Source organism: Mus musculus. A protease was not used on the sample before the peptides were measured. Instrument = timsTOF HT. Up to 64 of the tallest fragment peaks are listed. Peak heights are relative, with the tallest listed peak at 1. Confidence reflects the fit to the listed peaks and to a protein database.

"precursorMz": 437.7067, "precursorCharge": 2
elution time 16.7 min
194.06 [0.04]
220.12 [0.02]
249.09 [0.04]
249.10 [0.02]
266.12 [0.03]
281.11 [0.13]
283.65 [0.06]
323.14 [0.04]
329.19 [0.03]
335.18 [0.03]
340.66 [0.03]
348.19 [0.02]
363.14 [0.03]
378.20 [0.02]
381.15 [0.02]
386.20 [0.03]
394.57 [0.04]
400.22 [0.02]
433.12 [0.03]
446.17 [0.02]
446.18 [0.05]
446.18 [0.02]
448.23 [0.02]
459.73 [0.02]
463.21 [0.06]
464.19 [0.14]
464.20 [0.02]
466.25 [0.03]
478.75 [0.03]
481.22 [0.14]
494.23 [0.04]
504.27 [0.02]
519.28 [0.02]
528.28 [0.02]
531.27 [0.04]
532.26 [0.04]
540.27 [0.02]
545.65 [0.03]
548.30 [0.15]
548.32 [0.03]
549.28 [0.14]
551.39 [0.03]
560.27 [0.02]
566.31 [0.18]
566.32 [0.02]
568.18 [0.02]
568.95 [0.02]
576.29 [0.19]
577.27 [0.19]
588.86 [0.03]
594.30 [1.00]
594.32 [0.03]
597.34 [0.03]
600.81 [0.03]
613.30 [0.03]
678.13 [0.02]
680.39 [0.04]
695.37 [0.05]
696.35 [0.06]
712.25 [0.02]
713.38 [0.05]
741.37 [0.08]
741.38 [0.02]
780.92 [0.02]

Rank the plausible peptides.
QHGTGLFD
Posterior probability: 98%
Runners-up: none

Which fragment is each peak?
y2 +FD 281.11 | b2 +QH 266.12 | b3 +G 323.14 | b5 +TG 481.22 | b6 +L 594.30 | b7 +F 741.37 | b2-17 249.10 | b5-18 463.21 | b5-17 464.19 | b6-18 576.29 | b6-17 577.27 | a6 566.31

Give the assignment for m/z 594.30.
The signal at m/z 594.30 is annotated b6: the first 6 residues (QHGTGL), charge 1+.